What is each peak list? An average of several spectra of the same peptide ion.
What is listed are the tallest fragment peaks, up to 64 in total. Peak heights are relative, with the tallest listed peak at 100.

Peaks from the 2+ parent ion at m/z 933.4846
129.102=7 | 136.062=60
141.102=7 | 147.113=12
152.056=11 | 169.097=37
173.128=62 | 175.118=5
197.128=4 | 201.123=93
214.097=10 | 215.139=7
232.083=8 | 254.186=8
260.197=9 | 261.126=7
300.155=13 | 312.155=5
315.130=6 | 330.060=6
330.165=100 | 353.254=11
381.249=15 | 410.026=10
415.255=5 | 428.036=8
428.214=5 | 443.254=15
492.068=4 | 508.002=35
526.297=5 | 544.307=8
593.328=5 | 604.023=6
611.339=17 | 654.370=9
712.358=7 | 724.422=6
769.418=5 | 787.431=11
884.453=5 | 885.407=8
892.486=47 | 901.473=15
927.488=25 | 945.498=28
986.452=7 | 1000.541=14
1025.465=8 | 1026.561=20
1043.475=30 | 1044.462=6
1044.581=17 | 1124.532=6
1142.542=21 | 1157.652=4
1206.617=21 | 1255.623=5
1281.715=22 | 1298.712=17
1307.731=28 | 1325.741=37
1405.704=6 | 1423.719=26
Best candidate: SLELPAIVGTGSVT[Phospho]SQVK
Probability correct: 80%
Also possible: SLELPAIVGTGS[Phospho]VTSQVK (10%); SLELPAIVGTGSVTS[Phospho]QVK (10%)
Protein match: Phosphoenolpyruvate-protein phosphotransferase (ptsI, P08839)
Ion assignments (top candidate):
| m/z | ion |
|---|---|
| 129.10 | y1-H2O+ |
| 141.10 | int. PA-CO |
| 147.11 | y1+ |
| 169.10 | int. PA |
| 173.13 | a2+ |
| 201.12 | b2+ |
| 312.16 | b3-H2O+ |
| 330.17 | b3+ |
| 381.25 | int. PAIV |
| 415.26 | a4+ |
| 443.25 | b4+ |
| 544.31 | y5-H3PO4+ |
| 593.33 | b6-H2O+ |
| 611.34 | b6+ |
| 712.36 | y14++ |
| 724.42 | b7+ |
| 787.43 | y8-H3PO4+ |
| 885.41 | y8+ |
| 945.50 | y10-H3PO4+ |
| 986.45 | y9+ |
| 1025.47 | y10-H2O+ |
| 1043.48 | y10+ |
| 1044.46 | y10+ isotope |
| 1124.53 | y11-H2O+ |
| 1142.54 | y11+ |
| 1157.65 | y12-H3PO4+ |
| 1255.62 | y12+ |
| 1325.74 | y14-H3PO4+ |
| 1405.70 | b14+ |
| 1423.72 | y14+ |

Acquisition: Sample origin: Escherichia coli. Precursors were fragmented using HCD.